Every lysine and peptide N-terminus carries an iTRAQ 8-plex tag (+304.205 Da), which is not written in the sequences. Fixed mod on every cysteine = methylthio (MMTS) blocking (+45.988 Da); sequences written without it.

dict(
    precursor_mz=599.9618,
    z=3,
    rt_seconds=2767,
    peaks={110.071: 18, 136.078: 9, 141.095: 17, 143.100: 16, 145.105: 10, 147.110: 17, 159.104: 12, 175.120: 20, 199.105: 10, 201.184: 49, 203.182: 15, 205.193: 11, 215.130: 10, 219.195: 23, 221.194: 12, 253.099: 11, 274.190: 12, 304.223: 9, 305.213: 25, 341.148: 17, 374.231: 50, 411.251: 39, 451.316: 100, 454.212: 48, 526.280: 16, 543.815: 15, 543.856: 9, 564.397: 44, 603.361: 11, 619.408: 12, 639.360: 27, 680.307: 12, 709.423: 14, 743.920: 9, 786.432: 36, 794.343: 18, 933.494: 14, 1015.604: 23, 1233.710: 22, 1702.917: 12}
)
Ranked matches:
- CPENAFFLDHVR	99%
Formula: C73[13C]7H120N21[15N]O21S2 | Precursor mass error: -0.5 ppm | Explained intensity: 35% | Cleavages seen: 10 of 11 | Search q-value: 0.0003 | Residues the ladder does not order: P2-E3
Marked peaks: 454.212 [b1] | 411.251 [y3] | 786.432 [y6] | 639.360 [y5] | 305.213 [cleaved tag] | 175.120 [y1] | 110.071 [imm H] | 794.343 [b4] | 341.148 [internal PEN] | 526.280 [y4] | 933.494 [y7] | 274.190 [y2] | 680.307 [b3]

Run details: Sample origin: Homo sapiens. Experimental condition: strain: Calu-3; material: cells. The digesting enzyme was trypsin. The experiment used TripleTOF 5600 as its mass spectrometer.